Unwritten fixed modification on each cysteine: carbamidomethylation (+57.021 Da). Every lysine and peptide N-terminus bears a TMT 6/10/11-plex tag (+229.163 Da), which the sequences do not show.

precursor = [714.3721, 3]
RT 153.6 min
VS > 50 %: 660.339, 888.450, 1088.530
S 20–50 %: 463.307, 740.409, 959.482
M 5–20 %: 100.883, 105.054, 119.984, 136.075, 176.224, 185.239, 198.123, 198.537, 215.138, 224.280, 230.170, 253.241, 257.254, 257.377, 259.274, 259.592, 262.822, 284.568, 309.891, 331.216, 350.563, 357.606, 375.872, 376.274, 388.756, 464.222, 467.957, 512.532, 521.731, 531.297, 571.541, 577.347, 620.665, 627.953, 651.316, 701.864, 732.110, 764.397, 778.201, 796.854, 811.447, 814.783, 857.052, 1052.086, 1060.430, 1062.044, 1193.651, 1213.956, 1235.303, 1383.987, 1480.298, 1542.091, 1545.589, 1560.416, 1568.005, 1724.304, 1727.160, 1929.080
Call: TAEELDAELEAYNSK
Estimated confidence: 99%
Mods: only the fixed ones | Monoisotopic mass: 2140.0941 Da | Share of listed intensity explained: 44% | Cleavages seen: 11 of 14 | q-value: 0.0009 | Residues the ladder does not order: A2-E3, L5-D6, L9-E10
Fragment ions: y1 = 376.274 | y2 = 463.307 | y3 = 577.347 | y4 = 740.409 | y5 = 811.447 | b1 = 331.216 | b3 = 531.297 | b4 = 660.339 | b6 = 888.450 | b7 = 959.482 | b8 = 1088.530 | Y immonium = 136.075 | intact tag = 230.170

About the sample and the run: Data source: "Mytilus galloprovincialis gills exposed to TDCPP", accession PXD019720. This sample is of Mytilus galloprovincialis origin. Experimental condition: run type: fraction series; material: gills; mixed conditions: control, solvent control (acetone) and TDCPP 10 µg/L at 7 and 28 days; extract: high pH reversed-phase peptide fraction; fraction: fraction 1. Enzyme: trypsin. MS instrument: LTQ Orbitrap Elite.